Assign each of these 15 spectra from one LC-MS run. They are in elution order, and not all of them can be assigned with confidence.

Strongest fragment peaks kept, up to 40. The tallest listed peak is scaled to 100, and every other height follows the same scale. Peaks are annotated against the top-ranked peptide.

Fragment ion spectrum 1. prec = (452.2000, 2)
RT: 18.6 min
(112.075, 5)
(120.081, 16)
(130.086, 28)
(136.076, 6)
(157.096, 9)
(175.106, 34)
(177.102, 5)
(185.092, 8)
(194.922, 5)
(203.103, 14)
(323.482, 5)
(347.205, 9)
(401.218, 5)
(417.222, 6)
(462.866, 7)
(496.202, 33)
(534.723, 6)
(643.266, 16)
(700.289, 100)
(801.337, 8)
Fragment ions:
| m/z | ion |
|---|---|
| 347.205 | y3 +ATR |
| 496.202 | y4 +C(mmts) |
| 643.266 | y5 +F |
| 700.289 | y6 +G |
| 801.337 | y7 +T |
| 203.103 | b2 +TT |
| 185.092 | b2-H2O |
| 175.106 | a2 |
| 120.081 | F immonium |
Call: TTGFC(mmts)ATR isolated at M+1, 99%
Chemical formula: C36H59N11O12S2
Intensity explained: 73%
Residues whose order the peaks leave open: A6-R8

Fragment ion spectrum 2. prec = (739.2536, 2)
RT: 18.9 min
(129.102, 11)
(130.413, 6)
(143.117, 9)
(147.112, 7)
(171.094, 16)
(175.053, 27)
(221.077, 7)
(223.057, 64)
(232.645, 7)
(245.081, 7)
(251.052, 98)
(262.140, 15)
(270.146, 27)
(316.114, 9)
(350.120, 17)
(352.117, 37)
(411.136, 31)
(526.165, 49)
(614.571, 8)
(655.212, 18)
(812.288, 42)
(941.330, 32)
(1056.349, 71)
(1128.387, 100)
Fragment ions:
| m/z | ion |
|---|---|
| 147.112 | y1 +K |
| 262.140 | y2 +D |
| 411.136 | y3 +C(mmts) |
| 526.165 | y4 +N(deam) |
| 655.212 | y5 +E |
| 1128.387 | y10 |
| 251.052 | b2 +TC(mmts) |
| 350.120 | b3 +V |
| 129.102 | y1-H2O |
| 223.057 | a2 |
| 316.114 | int. ADE |
Call: TC(mmts)VADESAEN(deam)C(mmts)DK, 50%; anything else, 50%

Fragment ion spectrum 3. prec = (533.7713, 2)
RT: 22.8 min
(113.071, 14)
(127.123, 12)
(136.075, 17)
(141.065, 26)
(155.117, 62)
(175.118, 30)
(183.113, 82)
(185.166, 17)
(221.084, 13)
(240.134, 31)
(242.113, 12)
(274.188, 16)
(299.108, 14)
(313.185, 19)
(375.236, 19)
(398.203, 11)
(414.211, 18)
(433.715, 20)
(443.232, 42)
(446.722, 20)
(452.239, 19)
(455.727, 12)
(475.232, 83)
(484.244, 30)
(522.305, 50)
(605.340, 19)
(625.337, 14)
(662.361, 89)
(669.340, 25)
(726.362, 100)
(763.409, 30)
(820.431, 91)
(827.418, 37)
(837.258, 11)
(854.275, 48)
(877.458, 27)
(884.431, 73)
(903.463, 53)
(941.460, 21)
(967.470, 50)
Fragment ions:
| m/z | ion |
|---|---|
| 175.118 | y1 +R |
| 274.188 | y2 +V |
| 375.236 | y3 +T |
| 522.305 | y4 +F |
| 669.340 | y5 +M(ox) |
| 726.362 | y6 +G |
| 827.418 | y7 +T |
| 414.211 | y7^2 |
| 884.431 | y8 +G |
| 941.460 | y9 +G |
| 183.113 | b2 +(+26)-VG |
| 240.134 | b3 +G |
| 398.203 | b5 +TG |
| 605.340 | y5-CH4SO |
| 662.361 | y6-CH4SO |
| 763.409 | y7-CH4SO |
| 820.431 | y8-CH4SO |
| 433.715 | y8-H2O^2 |
| 877.458 | y9-CH4SO |
| 155.117 | a2 |
Call: (+26)-VGGTGM(ox)FTVR, 75%; anything else, 25%

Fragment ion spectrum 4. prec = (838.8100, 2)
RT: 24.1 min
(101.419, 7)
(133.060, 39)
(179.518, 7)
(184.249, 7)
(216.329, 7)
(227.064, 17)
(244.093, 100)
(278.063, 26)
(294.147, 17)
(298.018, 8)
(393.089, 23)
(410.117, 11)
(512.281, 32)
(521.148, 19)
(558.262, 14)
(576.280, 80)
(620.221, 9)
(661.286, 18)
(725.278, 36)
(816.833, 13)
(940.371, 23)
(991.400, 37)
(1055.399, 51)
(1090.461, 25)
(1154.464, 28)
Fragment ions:
| m/z | ion |
|---|---|
| 294.147 | y2 +M(ox)K |
| 576.280 | y5 +PGQ |
| 725.278 | y6 +C(mmts) |
| 940.371 | y8 +SQ |
| 1055.399 | y9 +D |
| 1154.464 | y10 +V |
| 244.093 | b2 +DQ |
| 393.089 | b3 +C(mmts) |
| 521.148 | b4 +Q |
| 620.221 | b5 +V |
| 512.281 | y5-CH4SO |
| 991.400 | y9-CH4SO |
| 1090.461 | y10-CH4SO |
| 227.064 | b2-NH3 |
| 278.063 | int. QC(mmts) |
Call: DQC(mmts)QVDSQC(mmts)PGQM(ox)K isolated at M+2, 99%
Chemical formula: C62H103N19O25S5
Intensity explained: 80%
Residues whose order the peaks leave open: D1-Q2, S7-Q8, P10-Q12, M13-K14

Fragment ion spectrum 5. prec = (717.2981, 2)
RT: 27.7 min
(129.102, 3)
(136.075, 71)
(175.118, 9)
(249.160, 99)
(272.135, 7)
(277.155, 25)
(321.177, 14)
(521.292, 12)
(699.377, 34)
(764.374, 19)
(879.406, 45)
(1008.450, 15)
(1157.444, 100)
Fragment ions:
| m/z | ion |
|---|---|
| 321.177 | y3 +SSK |
| 521.292 | y5 +SI |
| 764.374 | y7 +QD |
| 879.406 | y8 +N(deam) |
| 1008.450 | y9 +E |
| 1157.444 | y10 +C(mmts) |
| 277.155 | b2 +YI |
| 129.102 | y1-H2O |
| 249.160 | a2 |
| 136.075 | Y immonium |
Call: YIC(mmts)EN(deam)QDSISSK, 95%; YIC(mmts)ENQ(deam)DSISSK, 5%
Chemical formula: C58H92N14O24S2
Intensity explained: 89%
Residues whose order the peaks leave open: Y1-I2, Q6-D7, S8-I9, S10-K12

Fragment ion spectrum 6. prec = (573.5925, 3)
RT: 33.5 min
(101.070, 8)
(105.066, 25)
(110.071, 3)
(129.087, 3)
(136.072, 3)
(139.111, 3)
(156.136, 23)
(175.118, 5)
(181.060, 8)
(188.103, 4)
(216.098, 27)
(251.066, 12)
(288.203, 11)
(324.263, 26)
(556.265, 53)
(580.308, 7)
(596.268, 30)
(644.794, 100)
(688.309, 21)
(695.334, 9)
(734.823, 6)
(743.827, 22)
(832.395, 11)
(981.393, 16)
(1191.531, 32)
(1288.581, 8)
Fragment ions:
| m/z | ion |
|---|---|
| 175.118 | y1 +R |
| 288.203 | y2 +L |
| 580.308 | y4 +YE |
| 695.334 | y5 +D |
| 832.395 | y6 +H |
| 981.393 | y7 +C(mmts) |
| 1191.531 | y9 +PL |
| 596.268 | y9^2 |
| 1288.581 | y10 +P |
| 644.794 | y10^2 |
| 688.309 | y11^2 +S |
| 216.098 | b2 +SQ |
| 743.827 | y12-NH3^2 |
| 188.103 | a2 |
| 101.070 | Q immonium |
| 110.071 | H immonium |
Call: SQQSPPLC(mmts)HDYELR, 99%
Chemical formula: C72H111N21O24S2
Intensity explained: 66%
Peptide ends: one end was not made by the enzyme
Residues whose order the peaks leave open: S1-Q2, P6-L7, Y11-E12

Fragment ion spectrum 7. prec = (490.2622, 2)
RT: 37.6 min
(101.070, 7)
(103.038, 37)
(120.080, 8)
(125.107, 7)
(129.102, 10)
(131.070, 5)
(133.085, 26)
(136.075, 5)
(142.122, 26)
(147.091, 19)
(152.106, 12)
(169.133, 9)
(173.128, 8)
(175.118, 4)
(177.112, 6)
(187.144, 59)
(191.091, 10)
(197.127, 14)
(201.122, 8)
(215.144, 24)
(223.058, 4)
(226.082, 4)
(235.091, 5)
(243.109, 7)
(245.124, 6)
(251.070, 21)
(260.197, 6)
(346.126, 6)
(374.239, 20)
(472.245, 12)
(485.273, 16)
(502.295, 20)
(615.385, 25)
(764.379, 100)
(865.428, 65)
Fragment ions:
| m/z | ion |
|---|---|
| 260.197 | y2 +LK |
| 374.239 | y3 +N |
| 502.295 | y4 +Q |
| 615.385 | y5 +L |
| 764.379 | y6 +C(mmts) |
| 865.428 | y7 +T |
| 129.102 | y1-H2O |
| 485.273 | y4-NH3 |
| 197.127 | b2-H2O |
| 346.126 | b3-H2O |
| 187.144 | a2 |
| 243.109 | int. QN |
| 101.070 | Q immonium |
Call: LTC(mmts)LQNLK isolated at M+1, 99%
Chemical formula: C41H75N11O12S2
Intensity explained: 57%
Residues whose order the peaks leave open: L7-K8

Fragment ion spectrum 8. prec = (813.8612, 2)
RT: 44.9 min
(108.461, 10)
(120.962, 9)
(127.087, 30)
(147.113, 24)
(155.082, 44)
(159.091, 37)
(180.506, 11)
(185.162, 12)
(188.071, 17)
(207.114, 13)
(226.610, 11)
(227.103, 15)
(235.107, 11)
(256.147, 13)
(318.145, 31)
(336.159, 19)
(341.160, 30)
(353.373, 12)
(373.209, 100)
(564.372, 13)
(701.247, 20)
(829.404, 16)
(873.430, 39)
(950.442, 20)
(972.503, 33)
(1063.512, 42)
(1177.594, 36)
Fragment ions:
| m/z | ion |
|---|---|
| 147.113 | y1 +K |
| 373.209 | y3 +PE |
| 873.430 | y9 |
| 972.503 | y10 +V |
| 155.082 | b2 +GP |
| 341.160 | b3 +W |
| 127.087 | a2 |
| 227.103 | int. PE |
| 159.091 | W immonium |
Call: GPWC(mmts)YVSGEAGVPEK isolated at M+2, 90%
Chemical formula: C72H105N17O22S2
Intensity explained: 53%
Residues whose order the peaks leave open: G1-P2, C4-Y5, S7-V12, P13-E14

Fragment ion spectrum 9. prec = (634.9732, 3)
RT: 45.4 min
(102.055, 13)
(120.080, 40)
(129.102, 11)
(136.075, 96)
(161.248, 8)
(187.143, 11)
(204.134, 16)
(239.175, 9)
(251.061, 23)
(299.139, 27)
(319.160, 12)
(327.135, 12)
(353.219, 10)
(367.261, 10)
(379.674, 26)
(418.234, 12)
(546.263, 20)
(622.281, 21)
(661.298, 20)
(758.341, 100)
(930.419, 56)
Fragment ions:
| m/z | ion |
|---|---|
| 546.263 | y4 |
| 661.298 | y5 +D |
| 758.341 | y6 +P |
| 379.674 | y6^2 |
| 930.419 | y8 +AT |
| 327.135 | b2 +YY |
| 299.139 | a2 |
| 102.055 | E immonium |
| 120.080 | F immonium |
| 136.075 | Y immonium |
Call: YYTAINFVATPDEQNR isolated at M+1, 90%
Chemical formula: C85H124N22O28
Intensity explained: 74%
Residues whose order the peaks leave open: T3-V8, A9-T10, E13-R16

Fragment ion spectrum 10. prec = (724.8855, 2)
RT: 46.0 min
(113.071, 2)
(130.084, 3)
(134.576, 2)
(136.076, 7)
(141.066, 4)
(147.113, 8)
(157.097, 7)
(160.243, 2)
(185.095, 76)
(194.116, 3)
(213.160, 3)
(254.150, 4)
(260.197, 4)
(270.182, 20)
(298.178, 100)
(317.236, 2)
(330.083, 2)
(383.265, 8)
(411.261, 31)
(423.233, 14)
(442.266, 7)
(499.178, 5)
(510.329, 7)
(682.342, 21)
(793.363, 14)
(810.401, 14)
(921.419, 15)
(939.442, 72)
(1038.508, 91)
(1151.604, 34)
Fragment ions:
| m/z | ion |
|---|---|
| 147.113 | y1 +K |
| 260.197 | y2 +I |
| 682.342 | y6 |
| 810.401 | y7 +Q |
| 939.442 | y8 +E |
| 1038.508 | y9 +V |
| 1151.604 | y10 +L |
| 298.178 | b3 +(+26)-TGL |
| 411.261 | b4 +L |
| 510.329 | b5 +V |
| 130.084 | y1-NH3 |
| 157.097 | a2 |
| 270.182 | a3 |
| 383.265 | a4 |
| 213.160 | int. LV |
| 136.076 | Y immonium |
Call: (+26)-TGLLVEQSGDYIK, 85%; anything else, 15%
Intensity explained: 74%
Residues whose order the peaks leave open: T1-L3, S8-Y11

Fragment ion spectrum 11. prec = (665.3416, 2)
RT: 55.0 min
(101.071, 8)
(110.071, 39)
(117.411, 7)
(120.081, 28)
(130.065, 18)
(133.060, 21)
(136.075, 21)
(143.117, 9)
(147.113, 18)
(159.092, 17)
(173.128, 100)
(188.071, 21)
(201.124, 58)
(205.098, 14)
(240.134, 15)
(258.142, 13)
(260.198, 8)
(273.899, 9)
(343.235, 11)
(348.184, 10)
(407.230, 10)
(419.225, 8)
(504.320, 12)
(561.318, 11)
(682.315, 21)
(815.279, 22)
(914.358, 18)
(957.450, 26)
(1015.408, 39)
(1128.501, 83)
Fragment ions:
| m/z | ion |
|---|---|
| 147.113 | y1 +K |
| 348.184 | y3 +SN |
| 419.225 | y4 +A |
| 957.450 | y8 |
| 201.124 | b2 +IS |
| 258.142 | b3 +G |
| 240.134 | b3-H2O |
| 173.128 | a2 |
| 136.075 | Y immonium |
Call: ISGIYIC(mmts)IASNK isolated at M+2, 99%
Chemical formula: C58H98N14O17S2
Intensity explained: 39%
Residues whose order the peaks leave open: I1-S2, Y5-I8, S10-N11

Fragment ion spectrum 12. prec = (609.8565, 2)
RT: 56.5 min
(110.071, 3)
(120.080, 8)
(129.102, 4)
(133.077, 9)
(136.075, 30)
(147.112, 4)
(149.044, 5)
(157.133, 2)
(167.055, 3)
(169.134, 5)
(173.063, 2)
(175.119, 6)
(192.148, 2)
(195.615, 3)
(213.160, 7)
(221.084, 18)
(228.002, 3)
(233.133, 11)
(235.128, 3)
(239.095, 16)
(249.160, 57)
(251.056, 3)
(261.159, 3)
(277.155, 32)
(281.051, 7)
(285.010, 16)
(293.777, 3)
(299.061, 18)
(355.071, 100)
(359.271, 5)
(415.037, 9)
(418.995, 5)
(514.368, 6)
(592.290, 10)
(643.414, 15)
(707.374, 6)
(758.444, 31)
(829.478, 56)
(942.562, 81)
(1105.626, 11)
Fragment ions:
| m/z | ion |
|---|---|
| 175.119 | y1 +R |
| 514.368 | y4 +III |
| 643.414 | y5 +E |
| 758.444 | y6 +D |
| 829.478 | y7 +A |
| 942.562 | y8 +L |
| 1105.626 | y9 +Y |
| 277.155 | b2 +LY |
| 249.160 | a2 |
| 136.075 | Y immonium |
Call: LYLADEIIIR, 99%
Chemical formula: C57H95N13O16
Intensity explained: 52%
Peptide ends: one end was not made by the enzyme
Residues whose order the peaks leave open: none

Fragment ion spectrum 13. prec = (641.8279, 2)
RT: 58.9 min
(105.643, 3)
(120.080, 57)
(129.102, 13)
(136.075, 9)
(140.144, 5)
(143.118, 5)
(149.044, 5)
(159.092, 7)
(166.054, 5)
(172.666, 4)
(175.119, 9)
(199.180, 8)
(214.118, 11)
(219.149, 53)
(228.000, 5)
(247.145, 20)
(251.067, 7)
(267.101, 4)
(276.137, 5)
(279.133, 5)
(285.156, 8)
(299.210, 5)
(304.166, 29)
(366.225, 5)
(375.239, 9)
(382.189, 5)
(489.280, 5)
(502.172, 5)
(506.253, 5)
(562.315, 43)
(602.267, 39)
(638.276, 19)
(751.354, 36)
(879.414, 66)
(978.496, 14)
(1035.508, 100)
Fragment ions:
| m/z | ion |
|---|---|
| 175.119 | y1 +R |
| 375.239 | y3 +SL |
| 489.280 | y4 +N |
| 638.276 | y5 +C(mmts) |
| 751.354 | y6 +L |
| 879.414 | y7 +Q |
| 978.496 | y8 +V |
| 1035.508 | y9 +G |
| 247.145 | b2 +FV |
| 304.166 | b3 +G |
| 219.149 | a2 |
| 285.156 | int. GVQ |
| 120.080 | F immonium |
Call: FVGVQLC(mmts)NSLR isolated at M+1, 99%
Chemical formula: C55H92N16O15S2
Intensity explained: 67%
Residues whose order the peaks leave open: F1-V2, S9-L10

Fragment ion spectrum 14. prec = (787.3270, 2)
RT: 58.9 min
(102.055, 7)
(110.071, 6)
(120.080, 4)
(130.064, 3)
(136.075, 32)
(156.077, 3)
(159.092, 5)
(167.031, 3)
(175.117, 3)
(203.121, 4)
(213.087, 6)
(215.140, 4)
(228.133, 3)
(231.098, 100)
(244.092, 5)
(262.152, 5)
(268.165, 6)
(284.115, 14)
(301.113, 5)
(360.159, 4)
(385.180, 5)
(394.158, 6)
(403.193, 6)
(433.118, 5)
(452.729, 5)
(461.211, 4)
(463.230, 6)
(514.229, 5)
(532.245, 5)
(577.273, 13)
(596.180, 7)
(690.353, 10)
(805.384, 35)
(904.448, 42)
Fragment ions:
| m/z | ion |
|---|---|
| 231.098 | y2 +PD |
| 394.158 | y3 +Y |
| 360.159 | b3 +MVE |
| 461.211 | b4 +T |
| 532.245 | b5 +A |
| 213.087 | y2-H2O |
| 596.180 | y5-H2O |
| 514.229 | b5-H2O |
| 203.121 | a2 |
| 215.140 | int. LT |
| 102.055 | E immonium |
| 136.075 | Y immonium |
Call: MVETALTPDAC(mmts)YPD isolated at M+2, 85%; anything else, 15%
Chemical formula: C66H102N14O24S3
Intensity explained: 49%
Residues whose order the peaks leave open: M1-E3, L6-C11, P13-D14

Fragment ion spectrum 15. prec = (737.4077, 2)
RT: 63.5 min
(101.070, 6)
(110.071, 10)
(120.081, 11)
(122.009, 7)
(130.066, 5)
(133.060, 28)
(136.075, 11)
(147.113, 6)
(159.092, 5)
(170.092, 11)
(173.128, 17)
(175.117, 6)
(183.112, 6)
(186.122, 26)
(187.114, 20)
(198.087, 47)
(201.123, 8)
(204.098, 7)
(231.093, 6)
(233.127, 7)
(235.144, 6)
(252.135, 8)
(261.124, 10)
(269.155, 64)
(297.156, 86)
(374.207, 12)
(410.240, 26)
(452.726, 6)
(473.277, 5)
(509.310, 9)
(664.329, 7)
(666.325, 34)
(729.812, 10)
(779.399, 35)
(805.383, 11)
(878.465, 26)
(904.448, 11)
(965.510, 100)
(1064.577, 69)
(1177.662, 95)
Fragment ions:
| m/z | ion |
|---|---|
| 175.117 | y1 +R |
| 666.325 | y6 |
| 965.510 | y9 +SVL |
| 1064.577 | y10 +V |
| 1177.662 | y11 +L |
| 198.087 | b2 +(+26)-NG |
| 297.156 | b3 +V |
| 410.240 | b4 +L |
| 509.310 | b5 +V |
| 170.092 | a2 |
Call: (+26)-NGVLVSVLGTTTMR, 85%; anything else, 15%
Intensity explained: 55%
Residues whose order the peaks leave open: N1-G2, S6-L8, G9-M13

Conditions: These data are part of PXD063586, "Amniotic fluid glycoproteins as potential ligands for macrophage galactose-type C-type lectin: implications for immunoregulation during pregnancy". Origin (species): Homo sapiens. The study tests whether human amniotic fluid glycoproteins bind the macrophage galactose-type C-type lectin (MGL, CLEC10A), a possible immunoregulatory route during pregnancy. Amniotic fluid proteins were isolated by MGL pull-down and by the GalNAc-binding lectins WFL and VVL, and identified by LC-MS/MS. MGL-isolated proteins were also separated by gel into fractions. Sample conditions: material: amniotic fluid. The protease used was trypsin. The instrument used was Orbitrap Exploris 480.